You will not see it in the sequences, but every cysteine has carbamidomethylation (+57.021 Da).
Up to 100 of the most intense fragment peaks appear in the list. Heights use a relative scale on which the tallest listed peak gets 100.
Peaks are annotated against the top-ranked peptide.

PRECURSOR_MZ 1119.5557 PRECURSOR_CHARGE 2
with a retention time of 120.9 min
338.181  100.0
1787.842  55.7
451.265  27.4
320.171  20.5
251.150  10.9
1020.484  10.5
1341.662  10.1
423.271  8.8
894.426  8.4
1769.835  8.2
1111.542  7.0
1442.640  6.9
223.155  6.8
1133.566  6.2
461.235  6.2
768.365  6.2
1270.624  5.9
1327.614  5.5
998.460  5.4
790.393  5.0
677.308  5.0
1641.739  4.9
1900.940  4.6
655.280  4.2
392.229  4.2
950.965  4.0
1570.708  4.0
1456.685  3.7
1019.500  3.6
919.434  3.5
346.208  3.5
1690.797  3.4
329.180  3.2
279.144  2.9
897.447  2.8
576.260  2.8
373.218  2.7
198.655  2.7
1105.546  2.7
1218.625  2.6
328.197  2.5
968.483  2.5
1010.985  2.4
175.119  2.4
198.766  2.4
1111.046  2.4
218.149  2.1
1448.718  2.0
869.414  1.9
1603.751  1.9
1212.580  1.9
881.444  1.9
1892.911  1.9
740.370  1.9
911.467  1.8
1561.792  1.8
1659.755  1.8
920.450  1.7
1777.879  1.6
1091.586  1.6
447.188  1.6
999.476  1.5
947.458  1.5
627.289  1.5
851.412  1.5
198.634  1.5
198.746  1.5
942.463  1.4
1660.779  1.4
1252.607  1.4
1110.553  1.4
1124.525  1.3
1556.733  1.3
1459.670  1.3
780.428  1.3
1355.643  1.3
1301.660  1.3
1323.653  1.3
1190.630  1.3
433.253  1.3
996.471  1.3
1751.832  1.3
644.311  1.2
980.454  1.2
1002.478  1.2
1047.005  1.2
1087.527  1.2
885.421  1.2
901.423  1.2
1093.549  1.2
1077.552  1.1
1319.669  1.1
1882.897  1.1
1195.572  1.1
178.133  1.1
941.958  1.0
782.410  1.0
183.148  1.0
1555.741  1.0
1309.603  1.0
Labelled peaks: 218.15 y_2 | 346.21 y_3 | 461.24 y_4 | 576.26 y_5 | 677.31 y_6 | 790.39 y_7 | 919.43 y_8 | 1020.48 y_9 | 1133.57 y_10 | 1270.62 y_11 | 1341.66 y_12 | 1456.69 y_13 | 1603.75 y_14 | 1690.80 y_15 | 1787.84 y_16 | 894.43 y_16^2 | 1900.94 y_17 | 950.97 y_17^2 | 1019.50 y_18^2 | 338.18 b_3 | 451.27 b_4 | 782.41 b_7 | 897.45 b_8 | 968.48 b_9 | 1105.55 b_10 | 1218.63 b_11 | 1319.67 b_12 | 1448.72 b_13 | 1561.79 b_14 | 1777.88 b_16 | 1892.91 b_17 | 1010.99 b_18^2 | 328.20 y_3-H2O | 329.18 y_3-NH3 | 901.42 y_8-H2O | 1002.48 y_9-H2O | 1252.61 y_11-H2O | 1323.65 y_12-H2O | 1769.84 y_16-H2O | 885.42 y_16-H2O^2 | 1882.90 y_17-H2O | 941.96 y_17-H2O^2 | 942.46 y_17-NH3^2 | 320.17 b_3-H2O | 433.25 b_4-H2O | 1087.53 b_10-H2O | 1301.66 b_12-H2O | 423.27 a_4 | 1077.55 a_10 | 1190.63 a_11 | 1110.55 p-H2O^2 | 1111.05 p-NH3^2 | 223.16 internal-LH-CO | 251.15 internal-LH | 447.19 internal-PSFD | 655.28 internal-PSFDAH
Peptide: SLHLPSFDAHLTELTDDQAK (confidence 99%)
PTMs: none | Calculated mass: 2237.0964 Da | Precursor mass error: +0.2 ppm | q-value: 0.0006 | Organism: Mus musculus | Precursor neutral mass: 2237.097 Da | Order not shown by the fragments: S1-L2, A19-K20

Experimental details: Sample organism: Mus musculus. Recorded for this sample: genotype: wild type. The peptides come from proteins digested with trypsin. Instrument used: Q Exactive Plus. Fragmentation used: HCD.